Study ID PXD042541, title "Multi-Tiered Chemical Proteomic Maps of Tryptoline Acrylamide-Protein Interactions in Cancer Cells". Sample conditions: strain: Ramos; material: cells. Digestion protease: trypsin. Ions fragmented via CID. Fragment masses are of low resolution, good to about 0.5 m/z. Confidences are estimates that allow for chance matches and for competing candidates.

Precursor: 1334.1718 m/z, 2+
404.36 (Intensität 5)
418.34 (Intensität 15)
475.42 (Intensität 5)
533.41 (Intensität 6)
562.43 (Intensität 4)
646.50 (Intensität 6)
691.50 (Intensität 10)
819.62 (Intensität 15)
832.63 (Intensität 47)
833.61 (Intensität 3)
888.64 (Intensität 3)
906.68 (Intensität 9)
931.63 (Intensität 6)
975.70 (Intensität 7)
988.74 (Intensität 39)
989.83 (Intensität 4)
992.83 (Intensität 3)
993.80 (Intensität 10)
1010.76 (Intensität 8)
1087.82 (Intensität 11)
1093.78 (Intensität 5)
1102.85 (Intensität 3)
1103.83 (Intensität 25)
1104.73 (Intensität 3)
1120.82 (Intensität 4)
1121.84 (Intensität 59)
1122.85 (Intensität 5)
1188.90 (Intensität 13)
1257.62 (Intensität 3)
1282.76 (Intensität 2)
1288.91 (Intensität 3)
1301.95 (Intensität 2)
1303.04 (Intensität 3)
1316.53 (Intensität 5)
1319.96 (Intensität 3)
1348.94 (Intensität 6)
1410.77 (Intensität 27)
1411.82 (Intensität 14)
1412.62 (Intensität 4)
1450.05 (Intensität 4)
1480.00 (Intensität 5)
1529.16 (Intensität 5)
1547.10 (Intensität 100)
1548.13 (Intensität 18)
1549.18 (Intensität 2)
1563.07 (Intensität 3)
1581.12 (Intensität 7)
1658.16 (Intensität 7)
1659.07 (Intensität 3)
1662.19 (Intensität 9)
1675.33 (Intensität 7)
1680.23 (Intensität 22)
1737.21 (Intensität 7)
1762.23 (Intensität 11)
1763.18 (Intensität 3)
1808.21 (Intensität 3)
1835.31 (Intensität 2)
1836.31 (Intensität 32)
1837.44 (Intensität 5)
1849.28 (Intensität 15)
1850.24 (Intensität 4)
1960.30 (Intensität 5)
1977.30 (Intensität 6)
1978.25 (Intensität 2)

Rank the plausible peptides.
[TMTpro]-VASEQSSQPTC[Carbamidomethyl]TVGVWIDVGSR
Assignment confidence: 0.99

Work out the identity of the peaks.
1547.10 (y14), 1121.84 (b8), 832.63 (y7), 988.74 (y9), 1836.31 (b15), 1103.83 (b8-H2O), 1680.23 (b13), 1548.13 (y14 M+1), 418.34 (y4), 1849.28 (y17), 819.62 (b5), 1188.90 (y11), 1762.23 (y16), 1087.82 (y10), 993.80 (b7), 691.50 (b4), 1662.19 (b13-H2O), 906.68 (b6), 1737.21 (b14), 1581.12 (b12), 1658.16 (y15-NH3), 975.70 (b7-H2O), 1977.30 (y18), 533.41 (y5), 1348.94 (y12), 646.50 (y6), 931.63 (y8), 1529.16 (y14-H2O), 404.36 (b1), 1480.00 (b11), 1960.30 (y18-NH3), 1837.44 (b15 M+1), 1122.85 (b8 M+1), 475.42 (b2), 1093.78 (a8), 562.43 (b3), 989.83 (y9 M+1), 1450.05 (y13), 1850.24 (y17 M+1), 833.61 (y7 M+1), 1563.07 (b12-H2O), 1659.07 (y15-NH3 M+1), 888.64 (b6-H2O), 1808.21 (a15), 1763.18 (y16 M+1), 1319.96 (b10), 1303.04 (b10-NH3), 1978.25 (y18 M+1), 1301.95 (b10-H2O)